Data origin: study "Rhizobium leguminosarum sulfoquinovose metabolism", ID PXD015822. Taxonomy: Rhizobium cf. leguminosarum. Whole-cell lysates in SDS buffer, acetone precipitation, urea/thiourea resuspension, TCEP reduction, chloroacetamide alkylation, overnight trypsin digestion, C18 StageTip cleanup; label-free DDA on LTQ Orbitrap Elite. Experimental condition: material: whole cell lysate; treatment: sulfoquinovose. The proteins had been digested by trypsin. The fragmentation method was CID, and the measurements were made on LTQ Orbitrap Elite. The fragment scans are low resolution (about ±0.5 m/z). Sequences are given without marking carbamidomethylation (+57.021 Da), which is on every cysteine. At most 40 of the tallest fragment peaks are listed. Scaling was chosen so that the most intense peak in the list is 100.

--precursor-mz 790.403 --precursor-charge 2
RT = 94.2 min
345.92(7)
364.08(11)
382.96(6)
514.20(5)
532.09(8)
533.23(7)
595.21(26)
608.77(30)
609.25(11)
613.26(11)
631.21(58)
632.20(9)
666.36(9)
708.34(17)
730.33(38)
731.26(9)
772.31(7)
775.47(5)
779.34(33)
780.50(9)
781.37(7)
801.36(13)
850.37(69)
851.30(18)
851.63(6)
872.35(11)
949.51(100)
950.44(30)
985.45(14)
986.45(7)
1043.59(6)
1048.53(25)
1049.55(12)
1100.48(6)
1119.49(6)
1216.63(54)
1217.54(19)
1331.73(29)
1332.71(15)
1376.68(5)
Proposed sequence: FTDPAVVAAIDEFGK (prob. 99%)
Modifications: none; Molecular formula: C73H110N16O23; Calculated monoisotopic mass: 1578.7930 Da; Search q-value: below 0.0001; Residues whose order the peaks leave open: F1-T2, E12-F13, G14-K15
Fragment assignments: 949.51 -> y9+, 850.37 -> y8+, 631.21 -> b6+, 1216.63 -> y12+, 730.33 -> b7+, 779.34 -> y7+, 608.77 -> y12++, 950.44 -> y9+ iso1, 1331.73 -> y13+, 595.21 -> y5+, 1048.53 -> y10+, 1217.54 -> y12+ iso1, 851.30 -> y8+ iso1, 708.34 -> y6+, 1332.71 -> y13+ iso1, 985.45 -> b10+, 801.36 -> b8+, 1049.55 -> y10+ iso1, 364.08 -> b3+, 872.35 -> b9+, 613.26 -> b6-H2O+, 780.50 -> y7+ iso1, 632.20 -> b6+ iso1, 731.26 -> b7+ iso1, 666.36 -> y13++, 532.09 -> b5+, 986.45 -> b10+ iso1, 1100.48 -> b11+, 1119.49 -> y11+, 1376.68 -> b13+, 514.20 -> b5-H2O+